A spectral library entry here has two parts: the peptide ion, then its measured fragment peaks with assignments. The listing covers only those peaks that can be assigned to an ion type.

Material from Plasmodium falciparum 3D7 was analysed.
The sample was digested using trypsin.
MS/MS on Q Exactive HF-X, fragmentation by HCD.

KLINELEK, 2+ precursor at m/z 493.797
84.045 11 imm E-H2O
84.082 83 imm K-NH3
86.097 27 imm L/I
102.056 17 imm E
129.103 100 y1-H2O
130.087 20 y1-NH3
147.113 23 y1
224.175 4 b2-H2O
225.160 6 b2-NH3
258.144 10 y2-H2O
276.156 9 y2
355.271 3 b3
357.177 6 int INE
389.239 7 y3
485.284 7 parent-NH3^2+
518.280 3 y4
581.334 3 b5-NH3
598.364 3 b5
632.324 10 y5
745.412 27 y6
858.497 22 y7
Chance of being right: 0.99